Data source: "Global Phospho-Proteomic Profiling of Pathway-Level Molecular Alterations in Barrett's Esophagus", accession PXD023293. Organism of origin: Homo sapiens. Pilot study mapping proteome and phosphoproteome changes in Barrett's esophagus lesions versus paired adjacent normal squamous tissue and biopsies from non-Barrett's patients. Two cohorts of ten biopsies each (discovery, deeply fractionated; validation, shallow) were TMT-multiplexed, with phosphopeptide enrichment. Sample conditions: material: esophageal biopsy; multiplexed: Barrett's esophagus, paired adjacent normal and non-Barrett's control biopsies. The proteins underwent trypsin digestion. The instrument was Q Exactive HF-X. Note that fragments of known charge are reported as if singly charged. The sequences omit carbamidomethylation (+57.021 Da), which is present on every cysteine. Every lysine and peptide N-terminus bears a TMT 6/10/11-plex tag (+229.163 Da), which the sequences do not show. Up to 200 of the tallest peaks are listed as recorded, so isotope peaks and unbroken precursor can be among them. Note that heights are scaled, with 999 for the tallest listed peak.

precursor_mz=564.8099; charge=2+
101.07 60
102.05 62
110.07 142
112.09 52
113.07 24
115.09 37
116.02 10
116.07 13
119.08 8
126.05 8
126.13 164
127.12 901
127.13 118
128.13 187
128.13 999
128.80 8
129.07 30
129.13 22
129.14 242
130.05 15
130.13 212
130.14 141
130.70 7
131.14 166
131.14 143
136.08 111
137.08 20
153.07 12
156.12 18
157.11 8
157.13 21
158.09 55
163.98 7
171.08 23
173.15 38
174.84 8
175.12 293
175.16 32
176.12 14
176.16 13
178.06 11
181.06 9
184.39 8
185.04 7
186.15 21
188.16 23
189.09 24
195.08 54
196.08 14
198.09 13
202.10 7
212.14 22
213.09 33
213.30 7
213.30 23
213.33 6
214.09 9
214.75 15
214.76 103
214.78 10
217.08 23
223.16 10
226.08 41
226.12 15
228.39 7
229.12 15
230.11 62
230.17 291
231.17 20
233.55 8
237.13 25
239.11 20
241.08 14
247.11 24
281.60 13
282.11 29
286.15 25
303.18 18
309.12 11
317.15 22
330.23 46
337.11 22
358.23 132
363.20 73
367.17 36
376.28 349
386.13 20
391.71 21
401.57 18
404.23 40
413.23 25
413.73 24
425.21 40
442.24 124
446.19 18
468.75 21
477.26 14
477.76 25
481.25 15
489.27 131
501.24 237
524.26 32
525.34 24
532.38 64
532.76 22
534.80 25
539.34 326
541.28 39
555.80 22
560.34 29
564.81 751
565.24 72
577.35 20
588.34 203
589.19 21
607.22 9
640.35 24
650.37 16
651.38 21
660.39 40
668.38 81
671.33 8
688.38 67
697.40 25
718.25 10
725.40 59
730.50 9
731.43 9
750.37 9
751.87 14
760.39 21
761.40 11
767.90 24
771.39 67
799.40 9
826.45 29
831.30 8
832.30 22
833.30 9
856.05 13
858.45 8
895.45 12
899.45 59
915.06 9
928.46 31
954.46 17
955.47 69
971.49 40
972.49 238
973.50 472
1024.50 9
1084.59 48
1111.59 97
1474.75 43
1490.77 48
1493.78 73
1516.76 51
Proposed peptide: QMVHTQR
Confidence: confident
PTMs: only the fixed ones; Formula: C44[13C]4H82N15[15N]O13S; Error: -1.8 ppm; Matched intensity: 58%; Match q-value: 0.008; Species: Homo sapiens
Ions assigned: 101.07 immonium Q, 110.07 immonium H, 112.09 immonium R-17, 126.13 tag reporter, 127.12 tag reporter, 127.13 tag reporter, 128.13 tag reporter, 128.13 tag reporter, 129.13 tag reporter, 129.14 tag reporter, 130.13 tag reporter, 130.14 tag reporter, 131.14 tag reporter, 131.14 tag reporter, 157.11 y1-18, 158.09 y1-17, 175.12 y1, 176.12 y1 M+1, 230.17 tag ion, 231.17 tag ion M+1, 286.15 y2-17, 303.18 y2, 330.23 a1, 358.23 b1, 363.20 b4^2+, 367.17 int. HTQ, 404.23 y3, 413.73 b5^2+, 468.75 b6-18^2+, 477.76 b6^2+, 489.27 b2, 524.26 y4-17, 541.28 y4, 555.80 prec-18^2+, 560.34 a3, 564.81 prec^2+, 588.34 b3, 640.35 y5, 697.40 a4, 725.40 b4, 771.39 y6, 826.45 b5